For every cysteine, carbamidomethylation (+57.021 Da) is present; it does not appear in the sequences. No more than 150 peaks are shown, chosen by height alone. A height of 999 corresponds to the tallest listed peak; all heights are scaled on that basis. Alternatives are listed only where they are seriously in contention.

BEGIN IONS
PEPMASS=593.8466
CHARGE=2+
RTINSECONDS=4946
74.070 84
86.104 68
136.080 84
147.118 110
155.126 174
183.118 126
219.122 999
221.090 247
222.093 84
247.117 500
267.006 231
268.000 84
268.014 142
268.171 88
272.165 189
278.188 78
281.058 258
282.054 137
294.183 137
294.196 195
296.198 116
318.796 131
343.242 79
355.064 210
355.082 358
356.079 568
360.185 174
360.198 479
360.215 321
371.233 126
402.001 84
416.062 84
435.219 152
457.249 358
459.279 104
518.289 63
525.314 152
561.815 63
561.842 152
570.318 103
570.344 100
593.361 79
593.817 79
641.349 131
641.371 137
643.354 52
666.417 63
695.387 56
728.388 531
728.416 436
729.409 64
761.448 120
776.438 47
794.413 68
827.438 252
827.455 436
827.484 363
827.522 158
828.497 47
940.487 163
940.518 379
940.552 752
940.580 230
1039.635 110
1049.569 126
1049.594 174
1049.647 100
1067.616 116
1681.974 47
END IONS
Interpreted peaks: 147.118 (y1), 294.183 (y2), 457.249 (y3), 570.318 (y4), 641.371 (y5), 728.388 (y6), 827.455 (y7), 940.552 (y8), 1039.635 (y9), 247.117 (b2), 360.198 (b3), 459.279 (b4), 183.118 (b2-CH4SO), 296.198 (b3-CH4SO), 666.417 (b7-CH4SO), 219.122 (a2), 561.842 (precursor-CH4SO 2+), 272.165 (int SAL), 371.233 (int LVSA)
Leading candidate: M[Oxidation]VLVSALYFK
Certainty: very strong, 99%
Mods: oxidation on M1
Share of listed intensity explained: 42%
Backbone bonds with an ion: 9 of 9
Protein: Serpin B10-like protein (A0A1U9XB38)

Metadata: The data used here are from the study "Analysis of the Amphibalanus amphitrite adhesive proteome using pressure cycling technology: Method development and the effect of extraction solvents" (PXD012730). The sample was prepared from Amphibalanus amphitrite. Recorded for this sample: material: adhesive (gummy glue). Protein cleavage by trypsin. The spectra were recorded on TripleTOF 5600.